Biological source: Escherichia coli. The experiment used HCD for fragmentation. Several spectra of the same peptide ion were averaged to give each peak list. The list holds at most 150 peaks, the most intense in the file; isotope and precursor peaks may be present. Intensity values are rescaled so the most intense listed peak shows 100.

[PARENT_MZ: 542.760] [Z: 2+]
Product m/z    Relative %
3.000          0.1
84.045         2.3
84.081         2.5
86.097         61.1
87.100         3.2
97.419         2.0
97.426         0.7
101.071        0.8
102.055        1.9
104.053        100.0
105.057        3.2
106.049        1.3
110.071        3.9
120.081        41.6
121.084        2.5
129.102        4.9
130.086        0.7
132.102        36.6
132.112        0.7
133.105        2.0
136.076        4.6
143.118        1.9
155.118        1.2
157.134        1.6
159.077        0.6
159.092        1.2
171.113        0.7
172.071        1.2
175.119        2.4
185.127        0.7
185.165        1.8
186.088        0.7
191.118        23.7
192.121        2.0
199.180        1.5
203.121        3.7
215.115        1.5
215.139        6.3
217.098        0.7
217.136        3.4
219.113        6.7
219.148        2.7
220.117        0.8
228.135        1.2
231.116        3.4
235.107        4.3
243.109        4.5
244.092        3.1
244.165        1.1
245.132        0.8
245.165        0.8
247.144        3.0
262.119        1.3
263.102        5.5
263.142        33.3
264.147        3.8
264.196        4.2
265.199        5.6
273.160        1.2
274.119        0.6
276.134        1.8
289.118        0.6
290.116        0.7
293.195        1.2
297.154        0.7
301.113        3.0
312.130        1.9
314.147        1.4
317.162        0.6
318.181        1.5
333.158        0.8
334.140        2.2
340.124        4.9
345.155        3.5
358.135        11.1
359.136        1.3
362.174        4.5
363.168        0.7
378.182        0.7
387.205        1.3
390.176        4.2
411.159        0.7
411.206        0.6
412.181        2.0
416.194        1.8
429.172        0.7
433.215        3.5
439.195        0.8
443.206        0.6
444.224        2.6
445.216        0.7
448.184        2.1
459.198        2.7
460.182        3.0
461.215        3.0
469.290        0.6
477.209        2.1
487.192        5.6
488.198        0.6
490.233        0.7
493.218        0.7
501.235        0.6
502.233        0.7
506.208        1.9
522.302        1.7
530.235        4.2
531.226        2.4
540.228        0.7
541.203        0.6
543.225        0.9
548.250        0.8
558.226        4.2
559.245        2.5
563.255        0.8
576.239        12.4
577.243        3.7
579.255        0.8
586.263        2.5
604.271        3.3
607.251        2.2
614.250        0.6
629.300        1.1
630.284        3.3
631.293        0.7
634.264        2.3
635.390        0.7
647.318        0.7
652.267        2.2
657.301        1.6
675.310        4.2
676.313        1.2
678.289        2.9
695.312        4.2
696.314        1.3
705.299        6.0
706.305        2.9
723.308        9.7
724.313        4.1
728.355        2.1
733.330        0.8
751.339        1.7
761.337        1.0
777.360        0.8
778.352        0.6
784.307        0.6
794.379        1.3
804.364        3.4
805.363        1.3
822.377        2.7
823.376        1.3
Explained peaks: 86.097 = immonium L/I; 87.100 = immonium L/I isotope; 104.053 = immonium M; 105.057 = immonium M isotope; 120.081 = immonium F; 121.084 = immonium F isotope; 132.102 = y1; 133.105 = y1 isotope; 172.071 = internal GGG; 186.088 = internal GGA; 191.118 = a2; 192.121 = a2 isotope; 203.121 = internal VM-CO; 219.113 = b2; 219.148 = internal FV-CO; 220.117 = b2 isotope; 231.116 = internal VM; 235.107 = internal DF-CO; 243.109 = internal GGGA; 244.092 = internal GAD; 245.132 = y2-H2O; 247.144 = internal FV; 262.119 = internal FGG; 263.102 = internal DF; 263.142 = y2; 264.147 = y2 isotope; 276.134 = b3; 301.113 = internal GGAD; 333.158 = b4; 334.140 = internal ADF; 362.174 = internal DFV; 378.182 = internal FVM; 390.176 = b5; 433.215 = a6; 443.206 = b6-H2O; 461.215 = b6; 493.218 = internal DFVM; 548.250 = a7; 558.226 = b7-H2O; 576.239 = b7; 577.243 = b7 isotope; 695.312 = a8; 696.314 = a8 isotope; 705.299 = b8-H2O; 706.305 = b8-H2O isotope; 723.308 = b8; 724.313 = b8 isotope; 794.379 = a9; 804.364 = b9-H2O; 805.363 = b9-H2O isotope; 822.377 = b9; 823.376 = b9 isotope
ID: AFGGGADFVML
Estimated confidence: very high
Other possibilities: none found
Mods: none
Elemental formula: C50H73N11O14S
Monoisotopic mass: 1083.5059 Da
Matched intensity: 71%
Backbone bonds with an ion: 9 of 10
From protein: GMP reductase (guaC, P60560)
Protein's organism: Escherichia coli
Order taken from the database: A1-F2